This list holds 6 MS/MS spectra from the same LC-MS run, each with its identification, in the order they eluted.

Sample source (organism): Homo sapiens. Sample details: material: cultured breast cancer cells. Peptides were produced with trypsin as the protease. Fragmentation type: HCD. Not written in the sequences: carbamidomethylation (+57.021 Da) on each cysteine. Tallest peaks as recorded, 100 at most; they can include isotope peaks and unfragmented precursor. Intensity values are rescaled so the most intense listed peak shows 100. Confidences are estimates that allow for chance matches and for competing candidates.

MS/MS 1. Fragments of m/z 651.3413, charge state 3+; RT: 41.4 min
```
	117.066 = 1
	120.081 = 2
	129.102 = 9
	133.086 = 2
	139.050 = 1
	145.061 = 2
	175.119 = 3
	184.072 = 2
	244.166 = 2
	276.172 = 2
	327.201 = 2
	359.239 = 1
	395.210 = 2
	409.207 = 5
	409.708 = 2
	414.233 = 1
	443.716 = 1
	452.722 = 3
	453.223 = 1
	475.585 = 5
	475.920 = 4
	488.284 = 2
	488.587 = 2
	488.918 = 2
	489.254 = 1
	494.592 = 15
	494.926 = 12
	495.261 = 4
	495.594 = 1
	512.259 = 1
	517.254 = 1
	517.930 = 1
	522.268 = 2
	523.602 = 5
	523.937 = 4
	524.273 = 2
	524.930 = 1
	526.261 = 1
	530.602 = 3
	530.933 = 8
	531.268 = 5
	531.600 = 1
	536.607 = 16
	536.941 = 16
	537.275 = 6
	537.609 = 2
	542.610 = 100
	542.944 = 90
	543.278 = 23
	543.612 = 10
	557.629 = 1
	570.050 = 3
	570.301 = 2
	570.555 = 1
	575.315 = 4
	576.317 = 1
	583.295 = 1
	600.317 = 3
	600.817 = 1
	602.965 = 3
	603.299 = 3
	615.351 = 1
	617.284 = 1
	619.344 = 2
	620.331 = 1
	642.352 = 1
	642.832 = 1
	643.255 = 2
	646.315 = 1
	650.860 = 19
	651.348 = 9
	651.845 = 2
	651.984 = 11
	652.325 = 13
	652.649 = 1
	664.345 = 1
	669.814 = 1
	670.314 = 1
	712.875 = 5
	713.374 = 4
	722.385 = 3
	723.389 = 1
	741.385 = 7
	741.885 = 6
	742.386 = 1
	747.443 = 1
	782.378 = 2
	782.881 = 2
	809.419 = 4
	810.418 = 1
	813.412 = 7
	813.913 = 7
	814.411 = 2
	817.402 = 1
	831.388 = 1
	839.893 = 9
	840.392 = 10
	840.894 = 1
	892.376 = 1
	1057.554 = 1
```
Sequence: VARGSGPQRPHSFSEALR - fairly high
Error: -5.9 ppm
Cleavages seen: 12 of 17
From protein: Serine/threonine-protein kinase MRCK gamma (CDC42BPG, Q6DT37)
Fragment ions: immonium F 120.081; y_1 175.119; y_3 359.239; y_4 488.284; y_9^2+ 522.268; y_15^3+ 542.610; y_15^3+ 13C 542.944; y_15^3+ 13C2 543.278; y_15^3+ 13C3 543.612; y_5 575.315; y_5 13C 576.317; y_10^2+ 600.317; y_10^2+ 13C 600.817; precursor^3+ 651.348; y_11^2+ 664.345; y_12^2+ 712.875; y_12^2+ 13C 713.374; y_6 722.385; y_6 13C 723.389; y_13^2+ 741.385; y_13^2+ 13C 741.885; y_13^2+ 13C2 742.386; y_7 809.419; y_7 13C 810.418; y_15^2+ 813.412; y_15^2+ 13C 813.913; y_15^2+ 13C2 814.411

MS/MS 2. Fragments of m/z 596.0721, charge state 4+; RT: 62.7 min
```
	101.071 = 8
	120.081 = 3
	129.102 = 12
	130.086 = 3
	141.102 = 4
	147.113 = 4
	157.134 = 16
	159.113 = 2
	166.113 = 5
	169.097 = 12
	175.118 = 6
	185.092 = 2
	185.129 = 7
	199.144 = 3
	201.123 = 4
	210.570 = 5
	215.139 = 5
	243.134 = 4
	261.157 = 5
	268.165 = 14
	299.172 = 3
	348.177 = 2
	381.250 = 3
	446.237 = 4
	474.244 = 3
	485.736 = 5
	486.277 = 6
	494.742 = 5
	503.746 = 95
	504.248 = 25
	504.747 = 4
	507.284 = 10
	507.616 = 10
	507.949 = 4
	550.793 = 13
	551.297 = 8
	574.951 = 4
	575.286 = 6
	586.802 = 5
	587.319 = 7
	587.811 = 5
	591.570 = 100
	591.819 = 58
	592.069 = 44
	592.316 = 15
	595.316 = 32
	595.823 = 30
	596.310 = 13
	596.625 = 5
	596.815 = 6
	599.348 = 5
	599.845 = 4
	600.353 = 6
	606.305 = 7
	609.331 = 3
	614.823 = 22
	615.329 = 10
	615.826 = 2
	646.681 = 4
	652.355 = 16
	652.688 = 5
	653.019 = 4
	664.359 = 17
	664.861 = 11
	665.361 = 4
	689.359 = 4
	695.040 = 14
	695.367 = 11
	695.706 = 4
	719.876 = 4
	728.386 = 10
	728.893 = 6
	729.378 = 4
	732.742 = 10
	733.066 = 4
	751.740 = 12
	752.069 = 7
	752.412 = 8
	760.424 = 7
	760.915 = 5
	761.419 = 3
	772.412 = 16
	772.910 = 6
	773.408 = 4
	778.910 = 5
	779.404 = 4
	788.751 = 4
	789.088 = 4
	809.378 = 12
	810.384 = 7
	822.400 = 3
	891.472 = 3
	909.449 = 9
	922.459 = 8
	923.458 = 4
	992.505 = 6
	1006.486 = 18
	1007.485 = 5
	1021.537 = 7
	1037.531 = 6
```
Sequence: QGLQERLTQVQEAQLQAERR - high
Error: +0.9 ppm
Cleavages seen: 13 of 19
From protein: Serine/threonine-protein kinase MRCK gamma (CDC42BPG, Q6DT37)
Fragment ions: a_1 101.071; y_2^2+ 166.113; y_1 175.118; LT internal 215.139; b_3 299.172; b_6-17^2+ 348.177; y_8^2+ 486.277; y_9^2+ 550.793; y_9^2+ 13C 551.297; precursor-18^4+ 591.570; precursor-17^4+ 591.819; precursor-17^4+ 13C 592.069; precursor-17^4+ 13C2 592.316; y_10-17^2+ 606.305; y_15^3+ 609.331; y_10^2+ 614.823; y_10^2+ 13C 615.329; y_10^2+ 13C2 615.826; y_16^3+ 652.355; y_16^3+ 13C 652.688; y_16^3+ 13C2 653.019; y_11^2+ 664.359; y_11^2+ 13C 664.861; y_11^2+ 13C2 665.361; y_17^3+ 695.040; y_12-17^2+ 719.876; y_12^2+ 728.386; y_12^2+ 13C 728.893; y_18^3+ 732.742; y_19^3+ 751.740; y_19^3+ 13C 752.069; y_13^2+ 778.910; b_9-17 1037.531

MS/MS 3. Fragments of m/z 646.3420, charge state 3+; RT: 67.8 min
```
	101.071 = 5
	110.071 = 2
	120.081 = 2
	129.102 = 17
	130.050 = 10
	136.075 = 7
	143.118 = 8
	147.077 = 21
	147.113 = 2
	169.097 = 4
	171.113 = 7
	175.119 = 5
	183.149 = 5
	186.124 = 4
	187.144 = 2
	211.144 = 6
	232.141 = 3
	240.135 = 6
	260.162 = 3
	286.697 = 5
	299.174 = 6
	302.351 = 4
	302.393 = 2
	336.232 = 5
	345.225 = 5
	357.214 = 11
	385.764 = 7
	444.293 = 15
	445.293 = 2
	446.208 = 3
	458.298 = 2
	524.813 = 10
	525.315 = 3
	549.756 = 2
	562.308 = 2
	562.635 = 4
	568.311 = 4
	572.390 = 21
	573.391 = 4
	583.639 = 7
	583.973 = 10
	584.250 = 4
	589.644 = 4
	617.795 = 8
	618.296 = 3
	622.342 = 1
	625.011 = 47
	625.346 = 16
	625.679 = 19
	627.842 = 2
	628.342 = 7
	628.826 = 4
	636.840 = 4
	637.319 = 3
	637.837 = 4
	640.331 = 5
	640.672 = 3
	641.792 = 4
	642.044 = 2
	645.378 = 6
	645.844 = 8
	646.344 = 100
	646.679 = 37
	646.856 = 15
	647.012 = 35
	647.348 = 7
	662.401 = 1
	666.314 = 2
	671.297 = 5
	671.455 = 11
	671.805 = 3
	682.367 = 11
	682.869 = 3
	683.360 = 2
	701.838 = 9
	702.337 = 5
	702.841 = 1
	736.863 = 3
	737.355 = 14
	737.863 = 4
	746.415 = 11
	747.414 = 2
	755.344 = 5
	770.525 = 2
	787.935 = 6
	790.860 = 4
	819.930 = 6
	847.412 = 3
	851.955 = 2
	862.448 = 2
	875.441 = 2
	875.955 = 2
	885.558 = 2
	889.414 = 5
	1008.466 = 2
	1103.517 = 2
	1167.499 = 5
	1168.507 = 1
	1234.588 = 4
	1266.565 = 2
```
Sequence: GLQM(ox)KAEDYDVVKVIGR - high
Error: -2.4 ppm
Cleavages seen: 13 of 16
From protein: Rho-associated protein kinase 2 (ROCK2, O75116)
Fragment ions: immonium Q 101.071; immonium Y 136.075; a_2 143.118; b_2 171.113; y_1 175.119; y_2 232.141; y_5^2+ 286.697; b_3 299.174; y_6^2+ 336.232; y_3 345.225; y_7^2+ 385.764; y_4 444.293; y_4 13C 445.293; b_4 446.208; y_9^2+ 524.813; y_9^2+ 13C 525.315; y_5 572.390; y_5 13C 573.391; b_10^2+ 584.250; y_15^3+ 589.644; precursor-64^3+ 625.011; precursor-64^3+ 13C 625.346; precursor-64^3+ 13C2 625.679; precursor^3+ 646.344; precursor^3+ 13C 646.679; precursor^3+ 13C2 647.012; precursor^3+ 13C3 647.348; y_6 671.455; y_12^2+ 682.367; y_12^2+ 13C 682.869; y_13^2+ 746.415; y_7 770.525; y_14-64^2+ 787.935; y_14^2+ 819.930; y_15-17^2+ 875.441; y_8 885.558; b_8 889.414; b_10 1167.499; b_10 13C 1168.507; b_11 1266.565

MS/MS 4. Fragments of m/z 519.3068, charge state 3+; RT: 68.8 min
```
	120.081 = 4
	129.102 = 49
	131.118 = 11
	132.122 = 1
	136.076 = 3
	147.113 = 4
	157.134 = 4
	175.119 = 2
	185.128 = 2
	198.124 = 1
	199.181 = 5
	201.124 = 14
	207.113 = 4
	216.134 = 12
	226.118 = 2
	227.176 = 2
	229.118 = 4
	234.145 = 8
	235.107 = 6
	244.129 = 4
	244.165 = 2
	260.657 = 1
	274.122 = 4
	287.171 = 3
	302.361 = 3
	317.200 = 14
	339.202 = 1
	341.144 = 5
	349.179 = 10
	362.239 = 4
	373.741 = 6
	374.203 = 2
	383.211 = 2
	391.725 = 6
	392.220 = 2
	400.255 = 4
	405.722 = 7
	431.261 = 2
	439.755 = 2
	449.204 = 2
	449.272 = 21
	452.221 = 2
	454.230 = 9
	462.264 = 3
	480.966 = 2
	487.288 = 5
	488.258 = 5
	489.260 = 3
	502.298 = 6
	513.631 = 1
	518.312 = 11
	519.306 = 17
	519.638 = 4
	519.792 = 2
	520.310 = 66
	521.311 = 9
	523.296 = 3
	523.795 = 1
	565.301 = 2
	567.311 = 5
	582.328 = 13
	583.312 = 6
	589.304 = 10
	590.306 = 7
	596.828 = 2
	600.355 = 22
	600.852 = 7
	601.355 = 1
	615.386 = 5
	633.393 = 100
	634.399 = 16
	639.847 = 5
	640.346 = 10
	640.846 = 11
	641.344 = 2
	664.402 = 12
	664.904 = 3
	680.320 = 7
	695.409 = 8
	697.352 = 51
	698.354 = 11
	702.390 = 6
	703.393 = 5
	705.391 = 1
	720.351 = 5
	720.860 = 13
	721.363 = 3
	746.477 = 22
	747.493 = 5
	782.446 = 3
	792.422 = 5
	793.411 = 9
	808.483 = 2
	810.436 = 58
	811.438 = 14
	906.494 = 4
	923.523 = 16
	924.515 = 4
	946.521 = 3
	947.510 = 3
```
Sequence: DLKPENLLLASKSK - high
Error: +0.3 ppm
Cleavages seen: 12 of 13
From protein: Calcium/calmodulin-dependent protein kinase type II subunit delta (CAMK2D, Q13557)
Fragment ions: y_1-18 129.102; y_1 147.113; LA-28 internal 157.134; LA internal 185.128; LL-28 internal 199.181; a_2 201.124; y_2-18 216.134; LL internal 227.176; b_2 229.118; y_2 234.145; y_5^2+ 260.657; ASK internal 287.171; y_6^2+ 317.200; b_3-18 339.202; PEN internal 341.144; b_6^2+ 349.179; y_3 362.239; y_7^2+ 373.741; ASKS internal 374.203; LASK internal 400.255; b_7^2+ 405.722; y_4-18 431.261; y_4 449.272; PENL internal 454.230; b_8^2+ 462.264; y_13^3+ 480.966; y_5-18 502.298; precursor-17^3+ 513.631; precursor^3+ 519.306; precursor^3+ 13C 519.638; b_5-18 565.301; PENLL internal 567.311; b_5 583.312; y_11^2+ 600.355; y_11^2+ 13C 600.852; y_11^2+ 13C2 601.355; y_6-18 615.386; y_6 633.393; y_6 13C 634.399; y_12^2+ 664.402; y_12^2+ 13C 664.904; b_6-17 680.320; b_6 697.352; b_6 13C 698.354; y_7 746.477; a_7 782.446; b_7-18 792.422; b_7-17 793.411; b_7 810.436; b_7 13C 811.438; b_8-17 906.494; b_8 923.523

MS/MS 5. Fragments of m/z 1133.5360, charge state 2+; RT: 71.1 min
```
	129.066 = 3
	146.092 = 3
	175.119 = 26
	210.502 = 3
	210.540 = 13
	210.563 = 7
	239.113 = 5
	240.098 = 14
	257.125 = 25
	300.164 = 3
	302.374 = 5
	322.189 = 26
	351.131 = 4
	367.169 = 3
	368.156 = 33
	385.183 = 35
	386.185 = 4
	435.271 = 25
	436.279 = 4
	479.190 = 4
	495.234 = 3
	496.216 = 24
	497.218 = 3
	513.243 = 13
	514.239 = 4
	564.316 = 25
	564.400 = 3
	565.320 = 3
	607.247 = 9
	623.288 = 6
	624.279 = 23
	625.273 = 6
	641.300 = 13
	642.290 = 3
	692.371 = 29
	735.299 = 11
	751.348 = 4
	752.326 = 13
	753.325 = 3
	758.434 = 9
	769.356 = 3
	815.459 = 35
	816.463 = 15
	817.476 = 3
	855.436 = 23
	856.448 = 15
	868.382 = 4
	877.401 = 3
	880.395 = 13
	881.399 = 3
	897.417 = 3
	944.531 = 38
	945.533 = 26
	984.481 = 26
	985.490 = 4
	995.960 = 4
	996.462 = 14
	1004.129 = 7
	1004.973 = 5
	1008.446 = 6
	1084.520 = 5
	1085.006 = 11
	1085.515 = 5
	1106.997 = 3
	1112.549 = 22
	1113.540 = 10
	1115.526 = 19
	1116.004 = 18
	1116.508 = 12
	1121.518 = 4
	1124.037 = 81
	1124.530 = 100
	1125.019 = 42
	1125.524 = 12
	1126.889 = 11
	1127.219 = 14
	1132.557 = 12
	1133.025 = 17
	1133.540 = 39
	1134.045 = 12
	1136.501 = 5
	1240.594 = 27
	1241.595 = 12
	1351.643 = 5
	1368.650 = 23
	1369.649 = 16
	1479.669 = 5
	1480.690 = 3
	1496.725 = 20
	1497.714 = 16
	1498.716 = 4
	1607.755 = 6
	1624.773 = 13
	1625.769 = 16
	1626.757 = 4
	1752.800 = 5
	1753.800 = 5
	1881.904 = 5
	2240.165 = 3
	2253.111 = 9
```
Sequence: QQQQQQQQQQEYQELFR via the M+1 peak - fairly high
Cleavages seen: 15 of 16
From protein: Serine/threonine-protein kinase SIK3 (SIK3, Q9Y2K2)
Fragment ions: y_1 175.119; b_2-18 239.113; b_2-17 240.098; b_2 257.125; y_2 322.189; b_3-18 367.169; b_3-17 368.156; b_3 385.183; b_3 13C 386.185; y_3 435.271; b_4-18 495.234; b_4-17 496.216; b_4-17 13C 497.218; b_4 513.243; y_4 564.316; y_4 13C 565.320; b_5-18 623.288; b_5-17 624.279; b_5 641.300; y_5 692.371; b_6-18 751.348; b_6-17 752.326; b_6-17 13C 753.325; b_6 769.356; y_6 855.436; b_7-17 880.395; b_7-17 13C 881.399; b_7 897.417; y_7 984.481; y_7 13C 985.490; y_15-18^2+ 995.960; y_15-17^2+ 996.462; y_15^2+ 1004.973; b_8-17 1008.446; y_8 1112.549; precursor-18^2+ 1124.037; precursor-18^2+ 13C 1124.530; b_9-17 1136.501; y_9 1240.594; y_9 13C 1241.595; y_10-17 1351.643; y_10 1368.650; y_10 13C 1369.649; y_11-17 1479.669; y_11 1496.725; y_12-17 1607.755; y_12 1624.773; y_12 13C 1625.769

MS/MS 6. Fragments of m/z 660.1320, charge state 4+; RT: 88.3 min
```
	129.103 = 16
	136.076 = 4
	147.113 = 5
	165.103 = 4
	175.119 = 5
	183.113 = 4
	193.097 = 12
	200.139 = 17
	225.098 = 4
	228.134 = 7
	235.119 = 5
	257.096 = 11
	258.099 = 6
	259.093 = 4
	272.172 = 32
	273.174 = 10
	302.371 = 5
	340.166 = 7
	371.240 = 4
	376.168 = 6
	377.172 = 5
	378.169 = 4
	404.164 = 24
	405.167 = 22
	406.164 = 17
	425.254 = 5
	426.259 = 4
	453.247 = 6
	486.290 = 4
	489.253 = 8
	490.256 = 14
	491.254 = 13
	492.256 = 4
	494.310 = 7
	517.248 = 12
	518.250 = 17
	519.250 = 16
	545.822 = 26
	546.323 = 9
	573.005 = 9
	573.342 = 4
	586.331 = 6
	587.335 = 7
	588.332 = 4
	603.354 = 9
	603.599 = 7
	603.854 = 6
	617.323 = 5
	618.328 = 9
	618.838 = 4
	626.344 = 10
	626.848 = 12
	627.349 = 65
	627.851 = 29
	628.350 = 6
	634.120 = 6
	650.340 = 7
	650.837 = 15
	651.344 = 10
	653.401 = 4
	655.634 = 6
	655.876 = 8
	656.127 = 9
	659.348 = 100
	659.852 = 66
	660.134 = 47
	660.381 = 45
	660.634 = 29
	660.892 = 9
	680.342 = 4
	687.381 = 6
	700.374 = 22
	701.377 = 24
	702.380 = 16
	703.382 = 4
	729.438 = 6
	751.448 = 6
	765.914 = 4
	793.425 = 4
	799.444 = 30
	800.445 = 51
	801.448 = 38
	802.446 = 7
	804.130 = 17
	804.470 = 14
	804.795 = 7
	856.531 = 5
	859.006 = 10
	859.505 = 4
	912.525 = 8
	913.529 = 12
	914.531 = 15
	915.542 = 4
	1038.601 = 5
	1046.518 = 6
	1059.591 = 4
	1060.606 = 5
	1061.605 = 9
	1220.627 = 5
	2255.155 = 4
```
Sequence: NISHLDLKPQNILLSSLEKPHLK - high
Error: -0.9 ppm
Cleavages seen: 10 of 22
From protein: Serine/threonine-protein kinase ULK3 (ULK3, Q6PHR2)
Fragment ions: y_1-18 129.103; y_1 147.113; a_2 200.139; b_2 228.134; y_4 494.310; y_15^3+ 573.005; y_15^3+ 13C 573.342; y_21^4+ 603.354; y_17^3+ 653.401; precursor-18^4+ 655.634; precursor-17^4+ 655.876; precursor-17^4+ 13C 656.127; precursor^4+ 660.134; precursor^4+ 13C 660.381; precursor^4+ 13C2 660.634; b_6 680.342; b_12^2+ 687.381; y_19^3+ 729.438; y_6 751.448; b_7 793.425; y_21^3+ 804.130; y_21^3+ 13C 804.470; y_15^2+ 859.006; y_15^2+ 13C 859.505; y_16-17^2+ 914.531; y_9 1038.601